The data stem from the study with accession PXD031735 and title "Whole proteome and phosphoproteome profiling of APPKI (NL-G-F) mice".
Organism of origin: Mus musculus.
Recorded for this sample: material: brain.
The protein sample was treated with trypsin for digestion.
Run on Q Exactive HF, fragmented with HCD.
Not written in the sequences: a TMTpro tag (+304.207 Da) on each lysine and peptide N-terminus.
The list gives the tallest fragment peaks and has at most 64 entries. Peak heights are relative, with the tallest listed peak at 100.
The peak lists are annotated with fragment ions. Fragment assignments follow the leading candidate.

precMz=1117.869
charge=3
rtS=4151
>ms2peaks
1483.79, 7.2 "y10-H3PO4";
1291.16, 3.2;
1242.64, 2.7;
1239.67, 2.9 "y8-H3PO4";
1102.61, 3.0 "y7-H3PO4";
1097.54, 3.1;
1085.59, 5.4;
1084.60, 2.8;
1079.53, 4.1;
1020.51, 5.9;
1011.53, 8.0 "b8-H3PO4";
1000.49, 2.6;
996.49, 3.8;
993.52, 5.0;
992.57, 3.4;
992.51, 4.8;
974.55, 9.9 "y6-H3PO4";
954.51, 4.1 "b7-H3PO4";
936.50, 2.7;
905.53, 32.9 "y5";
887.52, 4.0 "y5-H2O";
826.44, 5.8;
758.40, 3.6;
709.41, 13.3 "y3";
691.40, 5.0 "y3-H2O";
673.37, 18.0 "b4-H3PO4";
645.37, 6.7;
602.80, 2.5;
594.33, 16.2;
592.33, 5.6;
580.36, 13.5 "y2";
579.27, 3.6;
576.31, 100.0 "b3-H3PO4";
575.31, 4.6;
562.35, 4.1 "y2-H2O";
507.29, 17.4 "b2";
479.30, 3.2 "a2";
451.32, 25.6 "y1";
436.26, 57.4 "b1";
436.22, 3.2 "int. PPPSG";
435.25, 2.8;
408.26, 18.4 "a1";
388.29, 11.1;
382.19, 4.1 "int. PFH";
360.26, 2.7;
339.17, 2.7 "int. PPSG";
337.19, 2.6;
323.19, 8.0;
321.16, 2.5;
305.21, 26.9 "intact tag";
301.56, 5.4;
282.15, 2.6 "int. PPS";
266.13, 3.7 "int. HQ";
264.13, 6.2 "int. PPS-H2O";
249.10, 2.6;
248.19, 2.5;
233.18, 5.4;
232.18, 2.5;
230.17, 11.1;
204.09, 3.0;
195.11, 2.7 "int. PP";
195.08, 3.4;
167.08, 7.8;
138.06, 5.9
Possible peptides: {"MAS[+79.9663]PPPSGPPSAAHTPFHQS[+79.9663]PVEEK": 0.35, "MASPPPS[+79.9663]GPPSAAHTPFHQS[+79.9663]PVEEK": 0.35, "MASPPPSGPPSAAHT[+79.9663]PFHQS[+79.9663]PVEEK": 0.20, "MASPPPSGPPS[+79.9663]AAHTPFHQS[+79.9663]PVEEK": 0.05}
Species: Mus musculus; Measured neutral mass: 3350.585 Da